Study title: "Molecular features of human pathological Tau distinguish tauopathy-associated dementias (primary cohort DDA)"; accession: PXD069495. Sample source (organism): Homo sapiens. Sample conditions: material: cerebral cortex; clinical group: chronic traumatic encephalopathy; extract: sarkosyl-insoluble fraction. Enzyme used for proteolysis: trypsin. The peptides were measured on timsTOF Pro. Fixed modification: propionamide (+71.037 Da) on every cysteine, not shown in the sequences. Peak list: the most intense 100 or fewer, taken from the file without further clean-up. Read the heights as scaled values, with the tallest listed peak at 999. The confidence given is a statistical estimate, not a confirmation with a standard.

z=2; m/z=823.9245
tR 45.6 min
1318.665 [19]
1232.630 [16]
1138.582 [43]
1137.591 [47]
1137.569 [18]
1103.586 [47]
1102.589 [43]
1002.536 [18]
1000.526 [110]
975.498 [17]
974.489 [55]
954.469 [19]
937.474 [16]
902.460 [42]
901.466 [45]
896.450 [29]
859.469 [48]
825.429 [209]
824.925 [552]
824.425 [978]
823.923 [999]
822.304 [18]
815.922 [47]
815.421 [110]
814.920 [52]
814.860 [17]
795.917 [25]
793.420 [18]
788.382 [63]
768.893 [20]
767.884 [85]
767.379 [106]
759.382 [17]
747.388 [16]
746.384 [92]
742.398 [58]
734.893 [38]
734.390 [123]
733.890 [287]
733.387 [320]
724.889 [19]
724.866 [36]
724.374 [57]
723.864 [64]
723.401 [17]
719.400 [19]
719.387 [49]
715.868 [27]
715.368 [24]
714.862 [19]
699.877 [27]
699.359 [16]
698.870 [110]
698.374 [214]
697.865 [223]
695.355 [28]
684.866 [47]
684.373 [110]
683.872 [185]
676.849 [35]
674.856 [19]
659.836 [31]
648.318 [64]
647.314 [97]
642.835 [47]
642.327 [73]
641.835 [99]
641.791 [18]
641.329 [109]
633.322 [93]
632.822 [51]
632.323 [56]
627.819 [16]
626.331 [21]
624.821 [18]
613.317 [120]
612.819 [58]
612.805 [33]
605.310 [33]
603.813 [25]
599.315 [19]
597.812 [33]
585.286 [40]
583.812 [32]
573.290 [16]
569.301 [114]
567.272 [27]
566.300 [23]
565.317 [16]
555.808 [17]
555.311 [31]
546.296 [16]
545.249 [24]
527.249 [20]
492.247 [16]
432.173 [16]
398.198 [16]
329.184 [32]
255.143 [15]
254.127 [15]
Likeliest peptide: ISGASEKDIVHSGLAY
Match probability: 0.99
PTMs: none; Theoretical neutral mass: 1645.8312 Da; Mass error: +2.0 ppm; Backbone bonds with an ion: 14 of 15; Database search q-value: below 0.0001; Protein: Glutamate dehydrogenase 1, mitochondrial (GLUD1, P00367); Residues: 497-512; Taxon: Homo sapiens; Termini: one end was not made by the enzyme; Residues the ladder does not order: S5-E6
Assignments:
647.314 → y6+
746.384 → y7+
859.469 → y8+
974.489 → y9+
1102.589 → y10+
1318.665 → y12+
659.836 → y12++
695.355 → y13++
723.864 → y14++
767.379 → y15++
329.184 → b4+
545.249 → b6+
788.382 → b8+
901.466 → b9+
1000.526 → b10+
1137.591 → b11+
569.301 → b11++
612.819 → b12++
641.329 → b13++
697.865 → b14++
733.387 → b15++
492.247 → y5-H2O+
714.862 → y14-H2O++
398.198 → b5-H2O+
527.249 → b6-H2O+
603.813 → b12-H2O++
632.323 → b13-H2O++
814.920 → p-H2O++
815.421 → p-NH3++
823.923 → p++
632.822 → b13-H2O++ M+1
641.835 → b13++ M+1
648.318 → y6+ M+1
715.368 → y14-H2O++ M+1
715.868 → y14-H2O++ M+2
733.890 → b15++ M+1
734.390 → b15++ M+2
734.893 → b15++ M+3
747.388 → y7+ M+1
767.884 → y15++ M+1
815.922 → p-NH3++ M+1
824.425 → p++ M+1
824.925 → p++ M+2
825.429 → p++ M+3
975.498 → y9+ M+1
1103.586 → y10+ M+1